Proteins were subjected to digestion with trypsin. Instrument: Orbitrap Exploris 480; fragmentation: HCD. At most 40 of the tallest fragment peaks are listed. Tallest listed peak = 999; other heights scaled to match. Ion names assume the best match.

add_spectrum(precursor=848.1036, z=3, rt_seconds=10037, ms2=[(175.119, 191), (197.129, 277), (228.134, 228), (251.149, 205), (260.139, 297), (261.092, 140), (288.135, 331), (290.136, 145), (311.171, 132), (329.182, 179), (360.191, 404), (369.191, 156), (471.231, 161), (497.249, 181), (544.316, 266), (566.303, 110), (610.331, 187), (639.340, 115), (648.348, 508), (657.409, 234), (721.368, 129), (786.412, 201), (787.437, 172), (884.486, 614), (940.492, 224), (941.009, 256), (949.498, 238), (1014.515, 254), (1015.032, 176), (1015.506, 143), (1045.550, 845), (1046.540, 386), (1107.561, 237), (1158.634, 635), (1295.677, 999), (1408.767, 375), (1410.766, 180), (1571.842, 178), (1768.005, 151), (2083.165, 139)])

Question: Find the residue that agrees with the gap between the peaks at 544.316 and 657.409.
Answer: The spacing comes out at 113.093. That corresponds to leucine or isoleucine (L/I), residue mass 113.084.

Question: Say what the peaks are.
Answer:
175.119: y1 +R
544.316: y5
657.409: y6 +I
1045.550: y9 +C(+57.02)EV
1158.634: y10 +L
1295.677: y11 +H
648.348: y11(2+)
1408.767: y12 +L
1571.842: y13 +Y
786.412: y13(2+)
884.486: y15(2+) +PV
1014.515: y17(2+) +ME
1107.561: y18(2+) +W
228.134: b3 +GVA
329.182: b4 +T
639.340: y11-H2O(2+)
940.492: y16-NH3(2+)
311.171: b4-H2O
497.249: b5-H2O
197.129: PV internal
251.149: LH internal
260.139: TW-CO internal
261.092: ME internal
288.135: TW internal
360.191: PVY internal
610.331: PVYLH internal

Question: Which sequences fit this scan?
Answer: GVATWMEPVYLHLC(+57.02)EVIAQGLR
Estimated confidence: 0.99

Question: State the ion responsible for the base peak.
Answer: Identity of m/z 1295.677: y11 - the last 11 residues (HLCEVIAQGLR), charge 1+.

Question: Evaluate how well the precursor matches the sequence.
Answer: Against the calculated m/z of 848.1030, the error is +0.7 ppm.

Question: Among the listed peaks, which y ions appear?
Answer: y1, y5, y6, y9, y10, y11, y12, y13, y15, y17 and y18.